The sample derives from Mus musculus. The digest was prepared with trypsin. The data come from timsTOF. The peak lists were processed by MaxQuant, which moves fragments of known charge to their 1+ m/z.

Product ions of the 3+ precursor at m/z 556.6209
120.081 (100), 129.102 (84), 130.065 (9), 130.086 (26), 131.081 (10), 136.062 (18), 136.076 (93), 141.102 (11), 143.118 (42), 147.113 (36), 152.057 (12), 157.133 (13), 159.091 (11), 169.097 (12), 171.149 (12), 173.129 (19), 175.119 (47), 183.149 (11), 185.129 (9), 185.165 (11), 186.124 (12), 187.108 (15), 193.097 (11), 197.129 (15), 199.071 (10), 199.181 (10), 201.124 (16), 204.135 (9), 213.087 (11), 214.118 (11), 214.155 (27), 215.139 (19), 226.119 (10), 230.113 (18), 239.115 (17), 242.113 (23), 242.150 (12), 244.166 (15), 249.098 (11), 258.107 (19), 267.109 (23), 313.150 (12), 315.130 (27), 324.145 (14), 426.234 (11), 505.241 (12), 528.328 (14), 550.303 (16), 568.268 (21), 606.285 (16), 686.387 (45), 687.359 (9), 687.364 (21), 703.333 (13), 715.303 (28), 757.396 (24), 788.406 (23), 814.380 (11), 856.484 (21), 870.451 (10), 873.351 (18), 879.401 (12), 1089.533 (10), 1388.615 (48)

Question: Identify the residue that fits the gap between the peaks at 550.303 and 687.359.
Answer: Taking the difference yields 137.056, in agreement with histidine (H), residue mass 137.059.

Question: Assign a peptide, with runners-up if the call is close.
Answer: HEAIKDSVTHLFDR
Confidence: 0.99
Also possible: none found

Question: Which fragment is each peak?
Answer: 120.081 imm(F) | 175.119 y1 | 226.119 b4^2 | 239.115 a2 | 249.098 b2-18 | 267.109 b2 | 550.303 y4 | 687.359 y5 | 788.406 y6 | 870.451 y7-17 | 1089.533 y9